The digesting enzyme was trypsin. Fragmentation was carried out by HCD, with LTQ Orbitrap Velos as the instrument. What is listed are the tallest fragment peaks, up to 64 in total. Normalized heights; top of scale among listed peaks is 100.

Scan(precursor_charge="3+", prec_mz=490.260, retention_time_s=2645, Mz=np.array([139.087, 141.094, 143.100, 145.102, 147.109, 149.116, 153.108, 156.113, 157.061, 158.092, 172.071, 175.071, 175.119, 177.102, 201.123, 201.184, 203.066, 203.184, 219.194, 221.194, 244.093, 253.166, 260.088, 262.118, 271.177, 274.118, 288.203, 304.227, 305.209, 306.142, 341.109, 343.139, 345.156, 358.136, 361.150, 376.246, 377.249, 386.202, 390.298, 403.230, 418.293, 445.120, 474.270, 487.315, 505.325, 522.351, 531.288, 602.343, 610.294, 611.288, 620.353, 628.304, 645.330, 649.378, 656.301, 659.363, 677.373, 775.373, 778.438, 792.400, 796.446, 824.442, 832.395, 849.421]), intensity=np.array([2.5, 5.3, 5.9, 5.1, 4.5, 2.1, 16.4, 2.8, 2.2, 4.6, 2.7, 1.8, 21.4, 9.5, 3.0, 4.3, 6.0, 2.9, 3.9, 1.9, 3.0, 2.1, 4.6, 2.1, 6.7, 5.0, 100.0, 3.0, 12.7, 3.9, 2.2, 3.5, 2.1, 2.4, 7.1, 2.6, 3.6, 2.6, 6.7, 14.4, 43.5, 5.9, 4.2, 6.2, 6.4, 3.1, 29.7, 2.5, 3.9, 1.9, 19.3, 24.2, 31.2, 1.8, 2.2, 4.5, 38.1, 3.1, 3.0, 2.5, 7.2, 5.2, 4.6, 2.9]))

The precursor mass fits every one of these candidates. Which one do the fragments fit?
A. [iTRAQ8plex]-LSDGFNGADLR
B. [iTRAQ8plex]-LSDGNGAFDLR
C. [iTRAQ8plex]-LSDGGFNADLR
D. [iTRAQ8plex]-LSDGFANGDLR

A: [iTRAQ8plex]-LSDGFNGADLR. Compare the matched b and y ions: 13 for A, 9 for B, 10 for C and 11 for D.

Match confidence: near certain, 99%
Annotated peaks:
| m/z | ion |
|---|---|
| 158.092 | y1-NH3 |
| 172.071 | internal-NG |
| 175.071 | internal-SD-CO |
| 175.119 | y1 |
| 203.066 | internal-SD |
| 244.093 | internal-GAD |
| 260.088 | internal-SDG |
| 262.118 | internal-FN |
| 271.177 | y2-NH3 |
| 288.203 | y2 |
| 305.209 | whole tag |
| 358.136 | internal-NGAD |
| 386.202 | y3-NH3 |
| 390.298 | a1 |
| 403.230 | y3 |
| 418.293 | b1 |
| 474.270 | y4 |
| 487.315 | b2-H2O |
| 505.325 | b2 |
| 531.288 | y5 |
| 602.343 | b3-H2O |
| 620.353 | b3 |
| 628.304 | y6-NH3 |
| 645.330 | y6 |
| 649.378 | a4 |
| 659.363 | b4-H2O |
| 677.373 | b4 |
| 775.373 | y7-NH3 |
| 792.400 | y7 |
| 796.446 | a5 |
| 824.442 | b5 |
| 832.395 | y8-NH3 |
| 849.421 | y8 |